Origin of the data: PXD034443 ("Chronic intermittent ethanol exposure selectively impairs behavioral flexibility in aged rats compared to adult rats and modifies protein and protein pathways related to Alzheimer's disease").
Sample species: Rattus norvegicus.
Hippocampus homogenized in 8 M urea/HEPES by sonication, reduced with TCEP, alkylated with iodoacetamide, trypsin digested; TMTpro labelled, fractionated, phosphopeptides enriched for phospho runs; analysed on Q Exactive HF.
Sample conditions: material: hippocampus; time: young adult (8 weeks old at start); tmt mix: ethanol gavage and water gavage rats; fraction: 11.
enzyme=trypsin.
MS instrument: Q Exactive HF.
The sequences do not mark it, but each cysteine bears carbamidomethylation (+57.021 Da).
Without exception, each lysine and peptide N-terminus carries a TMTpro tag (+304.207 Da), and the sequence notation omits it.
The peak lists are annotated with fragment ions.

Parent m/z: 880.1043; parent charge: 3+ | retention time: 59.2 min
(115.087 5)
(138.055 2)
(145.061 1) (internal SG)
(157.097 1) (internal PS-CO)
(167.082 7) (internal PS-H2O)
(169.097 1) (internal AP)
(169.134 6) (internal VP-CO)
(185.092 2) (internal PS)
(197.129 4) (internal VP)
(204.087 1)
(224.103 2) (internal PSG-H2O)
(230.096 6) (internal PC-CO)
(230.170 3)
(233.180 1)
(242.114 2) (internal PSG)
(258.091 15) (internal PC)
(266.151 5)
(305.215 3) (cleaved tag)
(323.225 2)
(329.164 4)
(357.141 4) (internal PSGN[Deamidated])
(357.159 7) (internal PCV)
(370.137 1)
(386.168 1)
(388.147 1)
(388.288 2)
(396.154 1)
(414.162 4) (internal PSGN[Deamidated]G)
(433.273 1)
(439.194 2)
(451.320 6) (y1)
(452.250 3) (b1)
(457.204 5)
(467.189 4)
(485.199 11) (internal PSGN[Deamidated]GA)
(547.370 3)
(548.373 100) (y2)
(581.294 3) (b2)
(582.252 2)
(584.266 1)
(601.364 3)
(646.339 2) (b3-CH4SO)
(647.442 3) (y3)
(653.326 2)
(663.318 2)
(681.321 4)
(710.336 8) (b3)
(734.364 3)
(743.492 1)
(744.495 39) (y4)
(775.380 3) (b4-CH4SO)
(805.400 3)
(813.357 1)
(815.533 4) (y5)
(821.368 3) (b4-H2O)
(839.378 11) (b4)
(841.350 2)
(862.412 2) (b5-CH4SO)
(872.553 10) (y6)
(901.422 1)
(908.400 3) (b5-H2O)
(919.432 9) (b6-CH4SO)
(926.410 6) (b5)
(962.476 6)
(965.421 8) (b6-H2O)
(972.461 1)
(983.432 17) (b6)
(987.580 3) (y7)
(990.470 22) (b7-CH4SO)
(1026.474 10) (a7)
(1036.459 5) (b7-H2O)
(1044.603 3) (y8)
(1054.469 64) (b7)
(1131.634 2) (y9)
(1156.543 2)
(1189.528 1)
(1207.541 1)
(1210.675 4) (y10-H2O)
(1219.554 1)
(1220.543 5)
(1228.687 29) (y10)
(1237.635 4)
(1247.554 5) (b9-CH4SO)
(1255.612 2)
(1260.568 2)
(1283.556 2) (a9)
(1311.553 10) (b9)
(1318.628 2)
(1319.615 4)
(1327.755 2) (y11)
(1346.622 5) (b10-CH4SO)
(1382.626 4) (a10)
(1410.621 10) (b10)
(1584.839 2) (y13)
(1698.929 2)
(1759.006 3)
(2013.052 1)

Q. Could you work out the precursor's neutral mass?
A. 2637.291 Da = 3 × (m/z − 1.00728).

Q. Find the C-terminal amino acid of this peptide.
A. K (lysine).

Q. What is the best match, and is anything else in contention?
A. M[Oxidation]EEESGAPCVPSGN[Deamidated]GAPVPK (prob. 99%)

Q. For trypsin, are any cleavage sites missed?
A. Count: 0.

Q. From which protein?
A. Heterogeneous nuclear ribonucleoprotein M (Hnrnpm, Q62826), residues 18 to 37.

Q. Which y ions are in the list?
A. y1, y2, y3, y4, y5, y6, y7, y8, y9, y10, y11 and y13.

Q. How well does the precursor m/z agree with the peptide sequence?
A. Theoretical m/z = 880.1043, thus error = 0.0 ppm.